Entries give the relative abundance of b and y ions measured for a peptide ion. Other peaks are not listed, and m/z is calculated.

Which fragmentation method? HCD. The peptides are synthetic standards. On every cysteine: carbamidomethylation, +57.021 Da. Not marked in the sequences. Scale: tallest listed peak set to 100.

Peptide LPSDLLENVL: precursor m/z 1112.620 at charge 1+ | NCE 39
mz 211.1441 abund 12 b2, mz 298.1761 abund 5 b3, mz 413.2031 abund 100 b4, mz 526.2871 abund 36 b5,
mz 768.4138 abund 3 b7

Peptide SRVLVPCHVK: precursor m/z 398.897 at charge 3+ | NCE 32
mz 147.1128 abund 7 y1, mz 172.1080 abund 1 b3(2+), mz 192.1237 abund 2 y3(2+), mz 228.6501 abund 1 b4(2+),
mz 244.1404 abund 11 b2, mz 246.1812 abund 4 y2, mz 320.6654 abund 15 y5(2+), mz 326.7107 abund 1 b6(2+),
mz 343.2088 abund 32 b3, mz 383.2401 abund 15 y3, mz 456.2929 abund 100 b4, mz 475.2555 abund 1 b8(2+),
mz 543.2708 abund 14 y4, mz 555.3613 abund 16 b5, mz 640.3235 abund 40 y5, mz 739.3920 abund 1 y6,
mz 812.4447 abund 1 b7

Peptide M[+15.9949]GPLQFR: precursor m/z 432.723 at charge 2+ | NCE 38
mz 175.1190 abund 75 y1, mz 205.0641 abund 26 b2, mz 302.1169 abund 11 b3, mz 322.1874 abund 62 y2,
mz 330.6950 abund 30 y5(2+), mz 415.2010 abund 14 b4, mz 450.2459 abund 91 y3, mz 563.3300 abund 87 y4,
mz 660.3828 abund 100 y5, mz 717.4042 abund 70 y6

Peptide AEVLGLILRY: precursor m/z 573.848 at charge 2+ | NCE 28
mz 182.0812 abund 3 y1, mz 201.0870 abund 49 b2, mz 300.1554 abund 52 b3, mz 338.1823 abund 8 y2,
mz 413.2395 abund 7 b4, mz 424.2737 abund 2 y7(2+), mz 451.2664 abund 12 y3, mz 470.2609 abund 4 b5,
mz 473.8078 abund 3 y8(2+), mz 483.3108 abund 1 b9(2+), mz 538.3292 abund 2 y9(2+), mz 564.3504 abund 22 y4,
mz 583.3450 abund 6 b6, mz 677.4344 abund 14 y5, mz 696.4291 abund 2 b7, mz 734.4559 abund 100 y6,
mz 809.5131 abund 1 b8, mz 847.5400 abund 57 y7, mz 946.6084 abund 27 y8, mz 965.6143 abund 2 b9,
mz 1075.6510 abund 1 y9

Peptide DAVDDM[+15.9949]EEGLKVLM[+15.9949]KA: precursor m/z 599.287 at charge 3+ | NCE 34
mz 187.0713 abund 100 b2, mz 218.1499 abund 32 y2, mz 286.1397 abund 12 b3, mz 353.2200 abund 6 y6(2+),
mz 365.1853 abund 18 y3, mz 478.2694 abund 11 y4, mz 577.3378 abund 12 y5, mz 640.8331 abund 7 y11(2+),
mz 698.3466 abund 16 y12(2+), mz 755.8600 abund 41 y13(2+), mz 805.3942 abund 12 y14(2+), mz 875.5383 abund 8 y8,
mz 1004.5809 abund 8 y9, mz 1133.6234 abund 7 y10

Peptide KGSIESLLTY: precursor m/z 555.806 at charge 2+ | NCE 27
mz 182.0812 abund 68 y1, mz 186.1237 abund 1 b2, mz 258.1448 abund 1 b5(2+), mz 273.1557 abund 1 b3,
mz 283.1288 abund 76 y2, mz 358.2029 abund 2 b7(2+), mz 386.2398 abund 3 b4, mz 396.2129 abund 2 y3,
mz 414.7449 abund 3 b8(2+), mz 465.2687 abund 21 b9(2+), mz 515.2824 abund 5 b5, mz 602.3144 abund 6 b6,
mz 715.3985 abund 45 b7, mz 828.4825 abund 100 b8, mz 929.5302 abund 54 b9

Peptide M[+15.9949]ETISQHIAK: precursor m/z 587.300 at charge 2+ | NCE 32
mz 147.1128 abund 32 y1, mz 218.1499 abund 48 y2, mz 277.0853 abund 70 b2, mz 331.2340 abund 17 y3,
mz 378.1329 abund 28 b3, mz 422.1869 abund 9 b7(2+), mz 449.2613 abund 5 y8(2+), mz 468.2929 abund 23 y4,
mz 596.3515 abund 12 y5, mz 683.3835 abund 100 y6, mz 796.4676 abund 57 y7, mz 843.3665 abund 13 b7,
mz 897.5153 abund 95 y8, mz 956.4506 abund 10 b8, mz 1026.5579 abund 21 y9